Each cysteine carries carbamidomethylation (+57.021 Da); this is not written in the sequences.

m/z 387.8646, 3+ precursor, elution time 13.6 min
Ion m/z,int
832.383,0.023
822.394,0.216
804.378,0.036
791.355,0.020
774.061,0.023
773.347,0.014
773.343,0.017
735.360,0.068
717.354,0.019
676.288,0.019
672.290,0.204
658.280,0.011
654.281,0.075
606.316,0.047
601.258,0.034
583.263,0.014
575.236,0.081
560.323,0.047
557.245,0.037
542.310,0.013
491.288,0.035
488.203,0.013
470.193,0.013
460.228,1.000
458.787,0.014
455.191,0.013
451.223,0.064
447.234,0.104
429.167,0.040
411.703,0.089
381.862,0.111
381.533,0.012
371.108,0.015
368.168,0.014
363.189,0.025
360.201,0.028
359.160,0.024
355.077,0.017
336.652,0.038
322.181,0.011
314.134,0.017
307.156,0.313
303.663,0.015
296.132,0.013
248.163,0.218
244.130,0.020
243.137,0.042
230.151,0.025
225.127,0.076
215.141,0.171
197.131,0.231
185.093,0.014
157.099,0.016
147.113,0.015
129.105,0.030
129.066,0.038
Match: EIPSEDKDTK
Certainty: 0.99
Close rivals: none found
Formula: C48H80N12O21
Monoisotopic mass: 1160.5561 Da
Precursor error: +13.6 ppm
Precursor neutral mass: 1160.572 Da
Peak identities: 129.11 is y(1)-H2O; 147.11 is y(1); 157.10 is PS-CO internal; 185.09 is PS internal; 215.14 is a(2); 225.13 is b(2)-H2O; 230.15 is y(2)-H2O; 243.14 is b(2); 244.13 is DK internal; 248.16 is y(2); 303.66 is y(5)++; 307.16 is y(8)+++; 322.18 is b(3)-H2O; 359.16 is DKD internal; 363.19 is y(3); 381.86 is parent-H2O+++; 411.70 is y(7)++; 429.17 is PSED internal; 451.22 is y(8)-H2O++; 460.23 is y(8)++; 488.20 is EDKD internal; 491.29 is y(4); 606.32 is y(5); 672.29 is PSEDKD internal; 717.35 is y(6)-H2O; 735.36 is y(6); 804.38 is y(7)-H2O; 822.39 is y(7)

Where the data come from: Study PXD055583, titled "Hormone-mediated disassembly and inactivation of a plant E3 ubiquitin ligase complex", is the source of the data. Sample from Arabidopsis thaliana. The study asks how the hormone abscisic acid (ABA) stabilizes its receptor PYL8 by affecting the assembly of CRL4-CDDD E3 ubiquitin ligase complexes and their association with the COP9 signalosome (CSN) in Arabidopsis. Proteomic analysis was used to identify proteins associated with these complexes. Enzyme: trypsin. Note that the instrument was TripleTOF 5600.